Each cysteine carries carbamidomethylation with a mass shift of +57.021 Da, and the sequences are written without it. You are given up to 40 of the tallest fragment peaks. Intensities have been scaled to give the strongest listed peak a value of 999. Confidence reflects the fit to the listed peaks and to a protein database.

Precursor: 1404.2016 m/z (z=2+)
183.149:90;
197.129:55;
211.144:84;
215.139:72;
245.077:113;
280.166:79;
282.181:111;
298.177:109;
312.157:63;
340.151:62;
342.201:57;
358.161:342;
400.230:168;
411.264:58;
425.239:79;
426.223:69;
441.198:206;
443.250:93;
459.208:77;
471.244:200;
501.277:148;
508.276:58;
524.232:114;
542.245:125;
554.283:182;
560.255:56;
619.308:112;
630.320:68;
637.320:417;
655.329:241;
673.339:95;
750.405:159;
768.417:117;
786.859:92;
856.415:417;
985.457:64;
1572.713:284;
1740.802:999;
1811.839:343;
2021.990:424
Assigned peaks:
  183.149 int(LP-CO)
  197.129 int(LT-H2O)
  211.144 int(LP)
  215.139 int(LT)
  245.077 b2+
  282.181 int(PIA)
  340.151 b3-H2O+
  342.201 int(DIL)
  358.161 b3+
  400.230 y3+
  443.250 a4+
  471.244 b4+
  501.277 y4+
  554.283 b5-H2O+
  630.320 y5+
  655.329 b6-H2O+
  673.339 b6+
  768.417 b7-H2O+
  786.859 y14++
  856.415 y7+
  985.457 y8+
  1572.713 y14+
  1740.802 y16+
  1811.839 y17+
  2021.990 y19+
Match: EDILTTLPIAPAPSSSTQEPEETPQR 0.99
Molecular formula: C120H195N31O46
Monoisotopic mass: 2806.3872 Da
Error: +0.5 ppm
Intensity explained: 73%
Backbone bonds with an ion: 13 of 25
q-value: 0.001
Residues the ladder does not order: E1-D2, P8-I9, P11-A12, P13-Q18, P20-E21, P24-R26

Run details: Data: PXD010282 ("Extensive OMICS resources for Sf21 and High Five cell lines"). The study's record names Spodoptera frugiperda and Trichoplusia ni. Sample conditions: strain: Sf21; material: cells; extract: tryptic peptides, high pH reversed-phase prefractionated; method: MaxQuant Andromeda peak list, HCD FTMS. Digestion: trypsin. Note that fragments of known charge are reported as if singly charged.